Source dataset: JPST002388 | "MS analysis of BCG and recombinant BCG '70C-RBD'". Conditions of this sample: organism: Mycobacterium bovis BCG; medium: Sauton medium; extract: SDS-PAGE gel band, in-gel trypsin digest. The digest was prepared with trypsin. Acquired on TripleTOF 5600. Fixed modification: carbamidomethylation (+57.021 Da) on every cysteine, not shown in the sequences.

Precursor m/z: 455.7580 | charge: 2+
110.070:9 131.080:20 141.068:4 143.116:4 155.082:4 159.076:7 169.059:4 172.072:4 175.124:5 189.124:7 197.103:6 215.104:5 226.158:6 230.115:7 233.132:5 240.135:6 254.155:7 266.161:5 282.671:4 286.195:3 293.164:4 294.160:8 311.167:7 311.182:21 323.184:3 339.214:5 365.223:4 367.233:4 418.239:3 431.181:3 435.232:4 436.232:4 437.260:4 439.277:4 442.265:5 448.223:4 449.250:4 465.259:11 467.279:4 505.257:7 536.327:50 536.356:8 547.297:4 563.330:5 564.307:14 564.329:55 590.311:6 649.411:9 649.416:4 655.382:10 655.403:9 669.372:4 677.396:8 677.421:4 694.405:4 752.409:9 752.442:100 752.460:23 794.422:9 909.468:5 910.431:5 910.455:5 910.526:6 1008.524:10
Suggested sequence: SAPGRPGVLG
Estimated probability: 95%
PTMs: none; Chemical formula: C39H67N13O12; Calculated monoisotopic mass: 909.5032 Da; Matched intensity: 32%; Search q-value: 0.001; Order not fixed by the main ion series: S1-A2, G4-R5, P6-V8
Peak labels:
131.080: a2
141.068: b2-H2O
159.076: b2
189.124: y2
311.182: int PGR
367.233: int PGVL
418.239: b9^2
442.265: y5
465.259: int PGRPG
655.382: y7
752.442: y8